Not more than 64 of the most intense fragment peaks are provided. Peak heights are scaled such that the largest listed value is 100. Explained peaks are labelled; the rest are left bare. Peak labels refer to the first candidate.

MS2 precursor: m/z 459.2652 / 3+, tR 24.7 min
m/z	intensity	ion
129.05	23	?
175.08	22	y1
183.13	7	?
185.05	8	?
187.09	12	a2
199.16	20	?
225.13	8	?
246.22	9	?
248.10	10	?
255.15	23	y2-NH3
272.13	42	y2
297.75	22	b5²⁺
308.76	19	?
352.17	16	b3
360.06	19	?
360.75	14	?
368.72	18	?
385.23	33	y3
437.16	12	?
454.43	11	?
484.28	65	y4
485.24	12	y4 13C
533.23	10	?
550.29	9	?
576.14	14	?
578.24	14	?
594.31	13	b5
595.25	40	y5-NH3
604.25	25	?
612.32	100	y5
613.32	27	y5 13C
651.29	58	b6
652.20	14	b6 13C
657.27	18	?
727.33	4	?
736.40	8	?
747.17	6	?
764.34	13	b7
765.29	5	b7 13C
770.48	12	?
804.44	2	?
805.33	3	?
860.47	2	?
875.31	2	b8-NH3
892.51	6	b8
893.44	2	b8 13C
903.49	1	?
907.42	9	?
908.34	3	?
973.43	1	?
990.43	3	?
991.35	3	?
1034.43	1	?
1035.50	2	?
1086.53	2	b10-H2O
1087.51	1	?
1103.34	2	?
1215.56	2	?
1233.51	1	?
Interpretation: TLHQNGIQVIPR (prob. 0.99)
Mass error: +0.4 ppm
Share of listed intensity explained: 61%
Cleavages seen: 8 of 11
Observed mass: 1374.774 Da
Residues whose order the peaks leave open: T1-H3, Q4-N5

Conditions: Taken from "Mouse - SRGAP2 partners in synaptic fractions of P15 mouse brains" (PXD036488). The biological material was derived from Mus musculus. Protein digestion was performed with trypsin. Data were collected with HCD fragmentation on Orbitrap Fusion. Fragments were measured at unit resolution, so match them within 0.5 m/z.